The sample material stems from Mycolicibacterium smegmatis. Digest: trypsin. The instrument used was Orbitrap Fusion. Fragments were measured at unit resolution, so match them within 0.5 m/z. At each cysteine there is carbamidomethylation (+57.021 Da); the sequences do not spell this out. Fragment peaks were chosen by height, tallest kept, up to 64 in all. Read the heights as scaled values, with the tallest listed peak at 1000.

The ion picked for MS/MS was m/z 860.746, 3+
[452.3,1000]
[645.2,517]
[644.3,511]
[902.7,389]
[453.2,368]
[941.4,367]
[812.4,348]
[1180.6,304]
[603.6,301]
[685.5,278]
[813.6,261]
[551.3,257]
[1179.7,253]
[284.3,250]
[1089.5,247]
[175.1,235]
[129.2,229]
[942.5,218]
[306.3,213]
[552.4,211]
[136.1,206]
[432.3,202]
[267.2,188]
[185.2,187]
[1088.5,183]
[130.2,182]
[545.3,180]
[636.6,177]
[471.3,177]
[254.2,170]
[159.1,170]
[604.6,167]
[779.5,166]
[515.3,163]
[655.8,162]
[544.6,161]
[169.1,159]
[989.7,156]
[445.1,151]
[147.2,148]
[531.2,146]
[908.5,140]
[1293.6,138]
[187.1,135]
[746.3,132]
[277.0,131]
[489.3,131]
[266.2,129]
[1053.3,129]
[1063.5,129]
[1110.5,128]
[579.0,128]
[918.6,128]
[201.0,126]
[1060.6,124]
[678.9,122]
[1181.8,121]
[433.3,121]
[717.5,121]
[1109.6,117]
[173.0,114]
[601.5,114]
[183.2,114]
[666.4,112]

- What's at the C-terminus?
  Lysine, symbol K.

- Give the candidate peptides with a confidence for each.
  #1 RNEDEPAEM(+15.99)LSIGDVEIDVPAHK 0.99

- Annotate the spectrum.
  y4 452.3, b11++ 645.2, b5 644.3, y4 iso1 453.2, b8 941.4, b7 812.4, y5 551.3, y11 1179.7, y2 284.3, a1 or y1-H2O 129.2, b8 iso1 942.5, b2++ 136.1, y2-NH3 267.2, b9 1088.5, b8++ 471.3, b2-NH3 254.2, y7 779.5, b4 515.3, y1 147.2, y8 908.5, y2-H2O 266.2, b10++ 601.5, y6 666.4

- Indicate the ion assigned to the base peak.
  m/z: 452.3 | Ion: y4 | Description: the last 4 residues (PAHK), charge 1+